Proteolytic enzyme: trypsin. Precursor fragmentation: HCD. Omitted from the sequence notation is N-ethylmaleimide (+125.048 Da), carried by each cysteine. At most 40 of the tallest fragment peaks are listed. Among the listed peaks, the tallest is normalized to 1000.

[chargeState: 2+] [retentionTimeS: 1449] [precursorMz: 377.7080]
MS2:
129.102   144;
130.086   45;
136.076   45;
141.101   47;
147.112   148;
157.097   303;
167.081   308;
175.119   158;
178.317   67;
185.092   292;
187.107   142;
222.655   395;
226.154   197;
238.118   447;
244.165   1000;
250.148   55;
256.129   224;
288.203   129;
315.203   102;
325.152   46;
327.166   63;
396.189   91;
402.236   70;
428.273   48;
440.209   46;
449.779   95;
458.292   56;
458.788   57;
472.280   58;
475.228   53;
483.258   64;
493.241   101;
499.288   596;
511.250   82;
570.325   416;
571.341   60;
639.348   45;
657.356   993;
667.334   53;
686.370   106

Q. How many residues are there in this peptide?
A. 8 residues.

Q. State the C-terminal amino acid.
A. K (lysine).

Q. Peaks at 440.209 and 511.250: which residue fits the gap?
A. The spacing comes out at 71.041. That corresponds to alanine (A), residue mass 71.037.

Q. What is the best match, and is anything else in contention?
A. PSAPSAPK (near certain, 99%)

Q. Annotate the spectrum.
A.
147.112 y1+
244.165 y2+
315.203 y3+
402.236 y4+
499.288 y5+
250.148 y5++
570.325 y6+
657.356 y7+
185.092 b2+
256.129 b3+
440.209 b5+
511.250 b6+
129.102 y1-H2O+
130.086 y1-NH3+
226.154 y2-H2O+
639.348 y7-H2O+
167.081 b2-H2O+
238.118 b3-H2O+
493.241 b6-H2O+
157.097 a2+
483.258 a6+
327.166 internal-APSA

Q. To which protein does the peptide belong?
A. RHTO0S03e01640g1_1 (RHTO0S_03e01640g, A0A061AKA8, Rhodotorula toruloides), residues 1146 to 1153; the same sequence is also encoded elsewhere (other genes: 2).

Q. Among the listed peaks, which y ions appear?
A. y1, y2, y3, y4, y5, y6 and y7.

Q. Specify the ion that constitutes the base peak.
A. mz=244.165; ion=y2+; description=the last 2 residues (PK), charge 1+

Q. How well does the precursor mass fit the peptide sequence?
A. Calc. m/z 377.7083, error -0.9 ppm.